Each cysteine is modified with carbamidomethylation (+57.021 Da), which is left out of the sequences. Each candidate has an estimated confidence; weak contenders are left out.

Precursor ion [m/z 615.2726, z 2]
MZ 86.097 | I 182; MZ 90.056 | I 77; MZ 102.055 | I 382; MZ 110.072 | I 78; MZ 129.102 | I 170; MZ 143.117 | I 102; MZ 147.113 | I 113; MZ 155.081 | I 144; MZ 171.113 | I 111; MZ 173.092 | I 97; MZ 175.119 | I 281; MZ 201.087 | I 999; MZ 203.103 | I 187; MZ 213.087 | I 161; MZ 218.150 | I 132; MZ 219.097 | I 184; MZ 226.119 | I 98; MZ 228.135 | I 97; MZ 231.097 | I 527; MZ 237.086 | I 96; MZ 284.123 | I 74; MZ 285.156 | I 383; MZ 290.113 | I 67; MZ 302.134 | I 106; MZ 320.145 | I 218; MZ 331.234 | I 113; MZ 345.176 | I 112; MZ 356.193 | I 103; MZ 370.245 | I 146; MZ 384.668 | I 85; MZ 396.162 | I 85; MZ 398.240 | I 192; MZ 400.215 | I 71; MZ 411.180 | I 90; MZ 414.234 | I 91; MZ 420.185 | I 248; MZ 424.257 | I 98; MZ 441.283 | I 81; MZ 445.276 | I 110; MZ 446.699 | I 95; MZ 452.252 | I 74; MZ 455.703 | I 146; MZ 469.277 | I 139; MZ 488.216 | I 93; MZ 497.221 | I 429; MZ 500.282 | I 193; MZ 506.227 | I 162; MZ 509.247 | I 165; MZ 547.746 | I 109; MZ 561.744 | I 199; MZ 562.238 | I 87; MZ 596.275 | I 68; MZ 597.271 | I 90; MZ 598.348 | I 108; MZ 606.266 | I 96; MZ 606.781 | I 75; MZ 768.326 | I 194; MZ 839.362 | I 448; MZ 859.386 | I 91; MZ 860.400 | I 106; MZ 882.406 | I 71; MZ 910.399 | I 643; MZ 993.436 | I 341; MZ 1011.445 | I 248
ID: SNHGLSGDAATEA, probability 99%
Mods: none | Chemical formula: C48H76N16O22 | Mass error: -1.1 ppm | Intensity explained: 67% | Backbone bonds with an ion: 8 of 12 | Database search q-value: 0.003
Labelled peaks: 86.097 immonium L/I, 90.056 y_1, 102.055 immonium E, 110.072 immonium H, 143.117 GL-CO internal, 155.081 AT-H2O internal, 171.113 GL internal, 173.092 AT internal, 201.087 y_2-H2O, 203.103 TE-CO internal, 213.087 TE-H2O internal, 219.097 y_2, 231.097 TE internal, 302.134 y_3-H2O, 320.145 y_3, 384.668 b_8^2, 396.162 b_4, 411.180 b_9-H2O^2, 420.185 b_9^2, 446.699 b_10-H2O^2, 455.703 b_10^2, 497.221 b_11-H2O^2, 506.227 b_11^2, 509.247 b_5, 561.744 b_12-H2O^2, 562.238 b_12-NH3^2, 596.275 b_6, 606.266 precursor-H2O^2, 768.326 b_8, 839.362 b_9, 882.406 a_10, 910.399 b_10, 993.436 b_11-H2O, 1011.445 b_11

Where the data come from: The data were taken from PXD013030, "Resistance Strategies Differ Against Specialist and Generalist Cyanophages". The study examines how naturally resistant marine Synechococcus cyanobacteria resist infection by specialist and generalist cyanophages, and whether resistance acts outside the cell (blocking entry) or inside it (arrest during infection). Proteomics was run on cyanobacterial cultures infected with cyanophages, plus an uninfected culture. Sample details: organism: Synechococcus; treatment: cyanophage infection. The proteins had been digested by trypsin. Instrument = Q Exactive; fragmentation = HCD.